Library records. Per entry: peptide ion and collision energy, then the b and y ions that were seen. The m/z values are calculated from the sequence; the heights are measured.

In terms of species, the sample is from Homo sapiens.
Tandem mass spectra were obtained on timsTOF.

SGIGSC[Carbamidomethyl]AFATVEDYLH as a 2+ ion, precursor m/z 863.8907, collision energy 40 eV
• 269.16 — 68.4 [y2]
• 315.17 — 75.9 [b4]
• 402.20 — 26.6 [b5]
• 432.22 — 21.9 [y3]
• 547.25 — 43.0 [y4]
• 562.23 — 48.5 [b6]
• 633.27 — 35.9 [b7]
• 676.29 — 68.4 [y5]
• 775.36 — 82.3 [y6]
• 780.33 — 30.0 [b8]
• 851.37 — 22.8 [b9]
• 876.41 — 75.5 [y7]
• 947.45 — 100.0 [y8]
• 952.42 — 36.3 [b10]
• 1051.49 — 19.4 [b11]
• 1094.52 — 37.1 [y9]
• 1165.55 — 13.9 [y10]
• 1180.53 — 20.3 [b12]
• 1295.56 — 22.8 [b13]
• 1325.58 — 25.3 [y11]
• 1412.62 — 13.9 [y12]
• 1469.64 — 14.8 [y13]
• 1571.70 — 19.0 [b15]
• 1582.72 — 15.2 [y14]

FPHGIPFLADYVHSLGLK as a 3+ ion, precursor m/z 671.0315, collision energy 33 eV
• 317.22 — 46.7 [y3]
• 327.70 — 67.2 [y6++]
• 377.23 — 38.5 [y7++]
• 382.19 — 43.1 [b3]
• 439.21 — 61.5 [b4]
• 455.25 — 72.8 [b8++]
• 458.77 — 42.0 [y8++]
• 517.33 — 67.7 [y5]
• 548.28 — 56.9 [b10++]
• 551.80 — 73.8 [y10++]
• 552.29 — 94.9 [b5]
• 608.34 — 100.0 [y11++]
• 649.35 — 27.2 [b6]
• 654.39 — 16.4 [y6]
• 730.40 — 66.7 [y13++]
• 747.88 — 48.7 [b13++]
• 753.46 — 70.8 [y7]
• 786.94 — 29.7 [y14++]
• 796.41 — 60.0 [b7]
• 815.45 — 28.2 [y15++]
• 883.98 — 19.0 [y16++]
• 909.50 — 32.8 [b8]
• 916.53 — 28.7 [y8]
• 980.54 — 21.5 [b9]
• 1031.55 — 34.4 [y9]
• 1095.56 — 24.1 [b10]
• 1102.59 — 24.6 [y10]
• 1215.67 — 31.8 [y11]
• 1258.63 — 16.4 [b11]

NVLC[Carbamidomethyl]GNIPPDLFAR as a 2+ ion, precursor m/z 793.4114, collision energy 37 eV
• 214.12 — 9.1 [b2]
• 246.16 — 9.9 [y2]
• 327.20 — 7.5 [b3]
• 393.22 — 14.6 [y3]
• 487.23 — 8.9 [b4]
• 506.31 — 9.9 [y4]
• 544.25 — 7.0 [b5]
• 621.34 — 9.3 [y5]
• 658.30 — 12.1 [b6]
• 718.39 — 5.9 [y6]
• 771.38 — 15.7 [b7]
• 815.44 — 100.0 [y7]
• 868.43 — 4.8 [b8]
• 928.53 — 7.6 [y8]
• 1042.57 — 8.5 [y9]
• 1099.59 — 17.4 [y10]
• 1259.62 — 4.8 [y11]
• 1372.70 — 8.2 [y12]

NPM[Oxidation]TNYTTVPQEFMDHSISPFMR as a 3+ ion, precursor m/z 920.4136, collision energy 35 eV
• 359.14 — 58.3 [b3]
• 453.23 — 66.9 [y3]
• 460.19 — 51.3 [b4]
• 545.26 — 70.5 [y9++]
• 574.23 — 53.9 [b5]
• 637.31 — 87.0 [y5]
• 684.32 — 100.0 [y11++]
• 737.29 — 35.6 [b6]
• 812.87 — 87.0 [y13++]
• 838.34 — 83.5 [b7]
• 861.39 — 87.8 [y14++]
• 910.93 — 75.6 [y15++]
• 939.39 — 60.0 [b8]
• 974.49 — 81.7 [y8]
• 1011.97 — 53.9 [y17++]
• 1038.46 — 66.9 [b9]
• 1093.51 — 59.1 [y18++]
• 1150.53 — 53.9 [y19++]
• 1274.57 — 70.5 [y21++]

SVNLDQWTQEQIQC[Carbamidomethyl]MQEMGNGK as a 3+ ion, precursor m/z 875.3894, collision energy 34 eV
• 204.13 — 30.4 [y2]
• 301.15 — 74.8 [b3]
• 318.18 — 48.6 [y3]
• 375.20 — 35.1 [y4]
• 382.17 — 19.2 [y7++]
• 414.23 — 62.6 [b4]
• 447.69 — 51.4 [y8++]
• 506.24 — 16.8 [y5]
• 527.71 — 32.3 [y9++]
• 529.26 — 37.8 [b5]
• 591.74 — 62.6 [y10++]
• 635.28 — 28.0 [y6]
• 648.28 — 38.3 [y11++]
• 657.32 — 100.0 [b6]
• 712.31 — 41.1 [y12++]
• 763.34 — 46.3 [y7]
• 776.83 — 52.8 [y13++]
• 840.86 — 41.1 [y14++]
• 843.40 — 56.1 [b7]
• 891.38 — 61.7 [y15++]
• 894.38 — 33.2 [y8]
• 944.45 — 36.9 [b8]
• 984.42 — 37.4 [y16++]
• 1048.45 — 19.6 [y17++]
• 1054.41 — 51.9 [y9]
• 1072.51 — 35.1 [b9]
• 1105.97 — 41.1 [y18++]
• 1162.51 — 22.4 [y19++]
• 1182.47 — 25.7 [y10]
• 1201.55 — 12.6 [b10]
• 1219.53 — 39.3 [y20++]
• 1295.55 — 18.2 [y11]
• 1329.61 — 22.4 [b11]
• 1442.69 — 19.2 [b12]

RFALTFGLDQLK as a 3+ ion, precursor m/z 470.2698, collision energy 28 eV
• 375.21 — 60.4 [b3]
• 488.30 — 90.6 [b4]
• 503.28 — 53.0 [y4]
• 553.32 — 34.9 [y10++]
• 589.35 — 100.0 [b5]
• 616.37 — 53.0 [y5]
• 673.39 — 69.1 [y6]
• 793.44 — 20.8 [b7]
• 820.46 — 33.5 [y7]

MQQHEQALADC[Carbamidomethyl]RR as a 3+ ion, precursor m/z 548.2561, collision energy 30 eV
• 246.13 — 51.0 [y3++]
• 260.11 — 44.0 [b2]
• 388.16 — 26.0 [b3]
• 395.70 — 42.0 [y6++]
• 491.25 — 38.3 [y3]
• 495.25 — 36.3 [y8++]
• 525.22 — 14.7 [b4]
• 559.77 — 90.0 [y9++]
• 606.28 — 23.7 [y4]
• 628.30 — 53.0 [y10++]
• 654.27 — 47.3 [b5]
• 677.31 — 16.3 [y5]
• 692.33 — 100.0 [y11++]
• 734.82 — 26.7 [b12++]
• 756.36 — 9.0 [y12++]
• 790.40 — 26.3 [y6]
• 853.36 — 17.3 [b7]
• 861.44 — 28.3 [y7]
• 989.49 — 16.7 [y8]
• 1152.51 — 12.7 [b10]

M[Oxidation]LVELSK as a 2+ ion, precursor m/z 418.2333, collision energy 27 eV
• 234.14 — 33.2 [y2]
• 261.13 — 49.5 [b2]
• 347.23 — 81.6 [y3]
• 360.20 — 52.6 [b3]
• 476.27 — 83.7 [y4]
• 489.24 — 45.3 [b4]
• 575.34 — 100.0 [y5]
• 688.42 — 65.8 [y6]
• 689.35 — 44.2 [b6]

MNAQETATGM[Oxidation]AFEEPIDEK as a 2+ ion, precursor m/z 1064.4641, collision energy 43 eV
• 246.09 — 69.9 [b2]
• 276.16 — 73.2 [y2]
• 317.13 — 50.3 [b3]
• 391.18 — 57.5 [y3]
• 445.19 — 17.0 [b4]
• 601.32 — 81.7 [y5]
• 730.36 — 47.7 [y6]
• 746.31 — 30.1 [b7]
• 847.36 — 100.0 [b8]
• 859.40 — 22.9 [y7]
• 1006.47 — 39.2 [y8]
• 1077.51 — 44.4 [y9]
• 1224.55 — 40.5 [y10]
• 1281.57 — 35.3 [y11]
• 1382.61 — 27.4 [y12]
• 1527.61 — 49.0 [b14]
• 1554.70 — 35.3 [y14]

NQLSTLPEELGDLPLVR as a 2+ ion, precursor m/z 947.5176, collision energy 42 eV
• 243.11 — 22.1 [b2]
• 274.19 — 24.9 [y2]
• 356.19 — 27.6 [b3]
• 387.27 — 10.5 [y3]
• 443.22 — 59.1 [b4]
• 484.32 — 22.8 [y4]
• 544.27 — 12.8 [b5]
• 597.41 — 17.8 [y5]
• 657.36 — 26.7 [b6]
• 712.44 — 18.0 [y6]
• 754.41 — 28.5 [b7]
• 769.46 — 42.2 [y7]
• 882.54 — 23.3 [y8]
• 883.45 — 24.2 [b8]
• 1011.58 — 11.9 [y9]
• 1012.49 — 16.7 [b9]
• 1125.58 — 6.6 [b10]
• 1140.63 — 19.2 [y10]
• 1237.68 — 100.0 [y11]
• 1350.76 — 12.3 [y12]
• 1410.71 — 11.0 [b13]
• 1451.81 — 25.8 [y13]
• 1538.84 — 5.5 [y14]
• 1651.93 — 10.0 [y15]

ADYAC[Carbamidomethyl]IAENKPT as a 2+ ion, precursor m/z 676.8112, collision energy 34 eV
• 217.12 — 42.1 [y2]
• 345.21 — 56.0 [y3]
• 350.13 — 88.0 [b3]
• 421.17 — 12.4 [b4]
• 459.26 — 23.0 [y4]
• 581.20 — 20.6 [b5]
• 588.30 — 38.7 [y5]
• 659.34 — 100.0 [y6]
• 694.29 — 31.1 [b6]
• 765.32 — 23.0 [b7]
• 772.42 — 56.0 [y7]
• 894.37 — 37.8 [b8]
• 932.45 — 32.5 [y8]
• 1003.49 — 18.7 [y9]
• 1166.55 — 23.9 [y10]